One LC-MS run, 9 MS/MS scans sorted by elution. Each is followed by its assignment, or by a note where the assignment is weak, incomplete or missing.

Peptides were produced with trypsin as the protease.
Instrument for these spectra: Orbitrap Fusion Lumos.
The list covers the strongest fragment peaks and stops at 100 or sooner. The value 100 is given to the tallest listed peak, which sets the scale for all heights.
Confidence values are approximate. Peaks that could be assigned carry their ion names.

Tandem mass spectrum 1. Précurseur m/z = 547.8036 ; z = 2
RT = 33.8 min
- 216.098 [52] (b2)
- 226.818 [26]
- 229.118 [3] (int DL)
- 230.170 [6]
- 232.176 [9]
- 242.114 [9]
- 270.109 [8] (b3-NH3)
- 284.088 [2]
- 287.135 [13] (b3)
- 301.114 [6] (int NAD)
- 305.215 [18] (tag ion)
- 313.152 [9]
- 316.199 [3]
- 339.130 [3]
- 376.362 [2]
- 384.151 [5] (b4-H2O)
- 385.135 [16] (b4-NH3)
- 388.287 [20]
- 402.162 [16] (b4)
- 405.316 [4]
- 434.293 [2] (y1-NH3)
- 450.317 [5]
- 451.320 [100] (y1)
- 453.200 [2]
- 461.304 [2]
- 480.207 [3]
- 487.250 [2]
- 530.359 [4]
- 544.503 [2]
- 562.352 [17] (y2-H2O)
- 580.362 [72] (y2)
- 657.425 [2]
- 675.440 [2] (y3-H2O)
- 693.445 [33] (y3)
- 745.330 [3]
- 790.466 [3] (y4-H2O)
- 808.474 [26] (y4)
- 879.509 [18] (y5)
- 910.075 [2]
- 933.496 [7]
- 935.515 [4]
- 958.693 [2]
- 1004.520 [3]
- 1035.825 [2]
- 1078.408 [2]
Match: TNADLEK(tmtpro) (confident, 99%)
Modifications: a TMTpro tag on K7
Formula: C40[13C]7H80N10[15N]2O17
Theoretical neutral mass: 1093.5940 Da
Bonds covered: 5 of 6

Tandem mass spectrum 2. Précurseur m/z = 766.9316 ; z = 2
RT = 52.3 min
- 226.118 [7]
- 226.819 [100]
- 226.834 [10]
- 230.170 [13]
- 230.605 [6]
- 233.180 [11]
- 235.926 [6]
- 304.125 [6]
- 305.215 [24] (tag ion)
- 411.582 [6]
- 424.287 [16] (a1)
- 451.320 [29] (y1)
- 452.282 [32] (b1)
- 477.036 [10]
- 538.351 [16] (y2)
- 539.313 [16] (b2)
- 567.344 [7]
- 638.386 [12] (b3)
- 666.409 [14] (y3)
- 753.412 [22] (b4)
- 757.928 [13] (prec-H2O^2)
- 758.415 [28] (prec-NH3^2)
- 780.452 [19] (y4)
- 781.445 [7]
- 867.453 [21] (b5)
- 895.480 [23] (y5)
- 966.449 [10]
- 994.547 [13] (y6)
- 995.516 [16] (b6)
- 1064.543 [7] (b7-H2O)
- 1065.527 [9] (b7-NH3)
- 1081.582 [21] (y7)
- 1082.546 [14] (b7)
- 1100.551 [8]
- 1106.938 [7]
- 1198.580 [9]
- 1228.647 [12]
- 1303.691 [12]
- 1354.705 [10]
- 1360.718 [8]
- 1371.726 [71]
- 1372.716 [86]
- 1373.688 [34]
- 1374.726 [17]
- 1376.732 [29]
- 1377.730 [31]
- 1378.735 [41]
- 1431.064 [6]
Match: (tmtpro)-FSVN(deam)NQSK(tmtpro) (confident, 98%)
Modifications: a TMTpro tag on the N-terminus, deamidation on N4 and a TMTpro tag on K8
Formula: C55[13C]14H111N13[15N]4O21
Theoretical neutral mass: 1531.8492 Da
Bonds covered: 7 of 7

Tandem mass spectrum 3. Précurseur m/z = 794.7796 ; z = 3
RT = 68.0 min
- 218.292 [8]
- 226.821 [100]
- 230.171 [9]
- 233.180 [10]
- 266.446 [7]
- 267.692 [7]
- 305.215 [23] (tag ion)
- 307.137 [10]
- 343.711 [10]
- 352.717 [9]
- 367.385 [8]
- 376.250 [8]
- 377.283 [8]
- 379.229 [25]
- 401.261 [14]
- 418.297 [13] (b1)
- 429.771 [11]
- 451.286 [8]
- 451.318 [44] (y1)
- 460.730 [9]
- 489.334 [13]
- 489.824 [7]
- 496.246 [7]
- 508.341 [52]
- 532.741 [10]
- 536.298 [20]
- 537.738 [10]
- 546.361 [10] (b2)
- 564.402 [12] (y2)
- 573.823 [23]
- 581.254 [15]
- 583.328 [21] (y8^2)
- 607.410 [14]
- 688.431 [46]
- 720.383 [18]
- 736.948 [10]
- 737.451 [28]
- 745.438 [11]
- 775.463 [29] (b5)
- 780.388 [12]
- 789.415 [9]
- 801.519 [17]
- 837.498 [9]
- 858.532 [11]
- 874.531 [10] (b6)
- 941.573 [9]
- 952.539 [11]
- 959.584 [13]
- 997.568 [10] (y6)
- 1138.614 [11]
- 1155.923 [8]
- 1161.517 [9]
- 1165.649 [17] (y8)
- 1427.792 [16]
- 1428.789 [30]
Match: (tmtpro)-IQGTAVSNAAPAN(deam)GNFLK(tmtpro) (possible, 60%); else (tmtpro)-IQGTAVSNAAPANGN(deam)FLK(tmtpro) (unlikely, 10%); else something unlisted (unlikely, 30%)

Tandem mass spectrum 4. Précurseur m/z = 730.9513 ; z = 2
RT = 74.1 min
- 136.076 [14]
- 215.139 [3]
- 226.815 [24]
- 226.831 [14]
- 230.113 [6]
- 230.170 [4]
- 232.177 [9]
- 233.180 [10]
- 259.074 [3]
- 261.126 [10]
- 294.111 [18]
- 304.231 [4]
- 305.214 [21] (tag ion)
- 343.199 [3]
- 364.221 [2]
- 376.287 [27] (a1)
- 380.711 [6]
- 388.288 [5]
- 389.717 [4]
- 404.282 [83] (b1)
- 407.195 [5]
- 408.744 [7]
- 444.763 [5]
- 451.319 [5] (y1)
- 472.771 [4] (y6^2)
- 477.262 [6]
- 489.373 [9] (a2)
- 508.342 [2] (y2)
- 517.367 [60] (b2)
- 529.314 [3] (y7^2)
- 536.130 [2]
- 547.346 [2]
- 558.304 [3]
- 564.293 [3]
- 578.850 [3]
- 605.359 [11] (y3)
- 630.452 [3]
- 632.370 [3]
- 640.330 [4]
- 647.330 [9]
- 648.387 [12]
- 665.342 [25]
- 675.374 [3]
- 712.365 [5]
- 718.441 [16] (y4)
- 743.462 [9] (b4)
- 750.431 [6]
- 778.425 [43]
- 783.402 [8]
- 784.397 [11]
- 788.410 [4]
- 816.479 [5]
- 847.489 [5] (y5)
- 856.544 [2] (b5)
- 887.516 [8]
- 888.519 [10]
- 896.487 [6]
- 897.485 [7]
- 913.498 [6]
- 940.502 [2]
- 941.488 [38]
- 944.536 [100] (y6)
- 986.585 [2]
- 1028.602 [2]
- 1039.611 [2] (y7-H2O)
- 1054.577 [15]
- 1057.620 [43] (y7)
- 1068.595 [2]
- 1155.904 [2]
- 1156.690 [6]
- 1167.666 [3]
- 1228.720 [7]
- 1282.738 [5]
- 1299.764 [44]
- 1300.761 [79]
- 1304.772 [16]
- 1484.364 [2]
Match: (tmtpro)-VLPELN(-nh3)GK(tmtpro) (probable, 90%)
Modifications: a TMTpro tag on the N-terminus, ammonia loss on N6 and a TMTpro tag on K8
Formula: C55[13C]14H115N11[15N]4O18
Theoretical neutral mass: 1459.8896 Da
Bonds covered: 7 of 7

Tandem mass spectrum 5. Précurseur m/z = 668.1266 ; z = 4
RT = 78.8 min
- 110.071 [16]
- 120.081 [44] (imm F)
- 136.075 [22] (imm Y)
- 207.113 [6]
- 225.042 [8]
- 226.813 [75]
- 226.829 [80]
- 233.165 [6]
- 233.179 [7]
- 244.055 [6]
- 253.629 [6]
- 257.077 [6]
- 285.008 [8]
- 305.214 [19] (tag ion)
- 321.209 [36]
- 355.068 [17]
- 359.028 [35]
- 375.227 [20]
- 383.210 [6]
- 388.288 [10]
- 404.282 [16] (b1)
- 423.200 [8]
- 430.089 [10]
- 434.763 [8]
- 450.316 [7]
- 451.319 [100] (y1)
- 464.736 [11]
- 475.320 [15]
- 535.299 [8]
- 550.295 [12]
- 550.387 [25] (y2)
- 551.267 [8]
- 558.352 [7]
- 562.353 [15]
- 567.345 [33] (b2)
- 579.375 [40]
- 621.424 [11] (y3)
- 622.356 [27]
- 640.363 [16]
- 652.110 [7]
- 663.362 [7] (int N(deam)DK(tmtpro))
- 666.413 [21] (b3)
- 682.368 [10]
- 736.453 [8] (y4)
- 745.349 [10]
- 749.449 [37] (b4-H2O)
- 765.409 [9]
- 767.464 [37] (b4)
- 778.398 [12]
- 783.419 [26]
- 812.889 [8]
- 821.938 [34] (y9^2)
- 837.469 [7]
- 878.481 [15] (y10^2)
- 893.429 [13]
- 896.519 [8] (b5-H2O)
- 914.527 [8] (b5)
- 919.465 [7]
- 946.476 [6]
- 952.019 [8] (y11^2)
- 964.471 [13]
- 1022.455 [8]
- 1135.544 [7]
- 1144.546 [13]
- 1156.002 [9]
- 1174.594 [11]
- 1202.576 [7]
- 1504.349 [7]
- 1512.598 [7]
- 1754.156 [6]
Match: (tmtpro)-VYVTFLN(deam)DK(tmtpro)DEDAVK(tmtpro) (probable, 95%)
Modifications: a TMTpro tag on the N-terminus, deamidation on N7, a TMTpro tag on K9 and a TMTpro tag on K15
Formula: C103[13C]21H196N20[15N]6O37
Theoretical neutral mass: 2668.4781 Da
Bonds covered: 10 of 14

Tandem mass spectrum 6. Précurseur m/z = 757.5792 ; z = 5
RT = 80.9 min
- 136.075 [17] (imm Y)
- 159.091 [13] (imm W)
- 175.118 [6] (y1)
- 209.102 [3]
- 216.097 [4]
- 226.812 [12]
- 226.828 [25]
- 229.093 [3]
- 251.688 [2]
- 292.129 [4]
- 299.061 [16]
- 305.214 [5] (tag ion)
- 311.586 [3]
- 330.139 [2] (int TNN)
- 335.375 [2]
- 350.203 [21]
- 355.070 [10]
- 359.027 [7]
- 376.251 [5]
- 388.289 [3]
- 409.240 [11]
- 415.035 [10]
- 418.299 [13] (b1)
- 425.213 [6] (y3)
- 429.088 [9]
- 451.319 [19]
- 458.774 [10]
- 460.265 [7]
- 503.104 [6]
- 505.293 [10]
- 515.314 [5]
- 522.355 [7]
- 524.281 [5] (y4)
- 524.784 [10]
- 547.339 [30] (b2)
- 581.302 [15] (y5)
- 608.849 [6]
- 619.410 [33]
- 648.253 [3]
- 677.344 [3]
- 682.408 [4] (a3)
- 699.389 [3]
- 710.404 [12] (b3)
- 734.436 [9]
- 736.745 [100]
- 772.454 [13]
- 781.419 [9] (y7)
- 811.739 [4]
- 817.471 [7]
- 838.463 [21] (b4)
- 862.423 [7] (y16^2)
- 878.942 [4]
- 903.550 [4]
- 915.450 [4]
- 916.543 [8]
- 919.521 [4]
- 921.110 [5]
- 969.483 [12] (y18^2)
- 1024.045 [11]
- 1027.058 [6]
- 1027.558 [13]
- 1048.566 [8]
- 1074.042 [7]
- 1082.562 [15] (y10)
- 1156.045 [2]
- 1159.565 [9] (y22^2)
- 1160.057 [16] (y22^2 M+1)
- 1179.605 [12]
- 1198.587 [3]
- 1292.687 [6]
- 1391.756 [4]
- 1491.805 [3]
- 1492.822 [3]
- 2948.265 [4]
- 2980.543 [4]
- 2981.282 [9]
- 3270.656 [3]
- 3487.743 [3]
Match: (tmtpro)-LEYQWTNNIGDAHTIGTRPDN(deam)GMLSLGVSYR (probable, 85%); else something unlisted (unlikely, 15%)
Modifications: a TMTpro tag on the N-terminus and deamidation on N21
Formula: C159[13C]7H256N44[15N]2O53S
Theoretical neutral mass: 3782.8647 Da
Bonds covered: 13 of 30

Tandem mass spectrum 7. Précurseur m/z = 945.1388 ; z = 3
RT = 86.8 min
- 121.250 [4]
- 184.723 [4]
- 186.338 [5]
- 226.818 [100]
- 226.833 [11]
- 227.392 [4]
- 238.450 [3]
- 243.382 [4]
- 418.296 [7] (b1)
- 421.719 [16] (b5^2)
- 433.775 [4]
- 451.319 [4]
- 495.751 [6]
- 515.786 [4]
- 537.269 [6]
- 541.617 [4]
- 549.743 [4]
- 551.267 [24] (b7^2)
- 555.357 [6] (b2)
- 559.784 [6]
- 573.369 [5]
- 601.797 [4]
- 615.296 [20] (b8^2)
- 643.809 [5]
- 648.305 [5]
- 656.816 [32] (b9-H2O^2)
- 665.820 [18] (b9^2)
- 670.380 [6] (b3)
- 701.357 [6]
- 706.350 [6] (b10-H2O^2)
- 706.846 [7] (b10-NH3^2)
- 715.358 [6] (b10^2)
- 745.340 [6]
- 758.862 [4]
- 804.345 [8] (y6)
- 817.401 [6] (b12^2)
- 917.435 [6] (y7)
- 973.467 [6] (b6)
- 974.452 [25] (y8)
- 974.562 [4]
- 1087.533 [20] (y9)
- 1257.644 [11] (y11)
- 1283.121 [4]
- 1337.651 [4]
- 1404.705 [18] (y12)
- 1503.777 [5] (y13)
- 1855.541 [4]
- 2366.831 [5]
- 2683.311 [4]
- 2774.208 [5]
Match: (tmtpro)-IHN(deam)GDMQQTVFGILGINEEEQR (confident, 99%)
Modifications: a TMTpro tag on the N-terminus and deamidation on N3
Formula: C115[13C]7H194N32[15N]2O41S
Theoretical neutral mass: 2832.4037 Da
Bonds covered: 15 of 21

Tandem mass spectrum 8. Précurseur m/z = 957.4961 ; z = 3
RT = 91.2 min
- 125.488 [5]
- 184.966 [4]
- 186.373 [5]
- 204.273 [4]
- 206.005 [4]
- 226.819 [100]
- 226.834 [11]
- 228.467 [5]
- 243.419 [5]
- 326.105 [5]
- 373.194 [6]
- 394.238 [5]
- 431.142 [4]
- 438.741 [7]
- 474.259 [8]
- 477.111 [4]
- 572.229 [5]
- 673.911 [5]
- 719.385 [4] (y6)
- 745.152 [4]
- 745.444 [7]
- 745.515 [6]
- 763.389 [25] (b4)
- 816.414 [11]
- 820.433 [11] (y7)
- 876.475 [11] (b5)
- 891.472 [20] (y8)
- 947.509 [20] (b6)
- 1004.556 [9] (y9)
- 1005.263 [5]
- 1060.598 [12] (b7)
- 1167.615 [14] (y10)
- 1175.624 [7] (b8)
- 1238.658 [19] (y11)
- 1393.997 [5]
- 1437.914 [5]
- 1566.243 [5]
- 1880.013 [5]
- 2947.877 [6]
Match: (tmtpro)-NESQLALDGGDNLAYIATSMVNLR with an M+1 precursor (probable, 90%)
Modifications: a TMTpro tag on the N-terminus
Formula: C116[13C]7H202N32[15N]2O42S
Theoretical neutral mass: 2868.4612 Da
Bonds covered: 11 of 23

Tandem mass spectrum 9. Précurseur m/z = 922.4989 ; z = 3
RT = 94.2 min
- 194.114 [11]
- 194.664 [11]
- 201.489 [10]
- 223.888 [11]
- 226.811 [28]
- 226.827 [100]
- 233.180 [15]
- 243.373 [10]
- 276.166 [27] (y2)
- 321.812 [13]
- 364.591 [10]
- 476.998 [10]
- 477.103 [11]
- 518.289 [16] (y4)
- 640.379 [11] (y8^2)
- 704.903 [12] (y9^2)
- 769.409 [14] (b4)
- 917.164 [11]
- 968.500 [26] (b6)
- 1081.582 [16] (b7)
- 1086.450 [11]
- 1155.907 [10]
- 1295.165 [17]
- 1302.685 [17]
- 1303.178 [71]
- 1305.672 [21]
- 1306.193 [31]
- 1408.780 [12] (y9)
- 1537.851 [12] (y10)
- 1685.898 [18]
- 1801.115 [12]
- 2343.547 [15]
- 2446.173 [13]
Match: (tmtpro)-TESFAQLFEESLK(tmtpro)EIETR (probable, 90%)
Modifications: a TMTpro tag on the N-terminus and a TMTpro tag on K13
Formula: C111[13C]14H199N25[15N]4O40
Theoretical neutral mass: 2764.4780 Da
Bonds covered: 8 of 17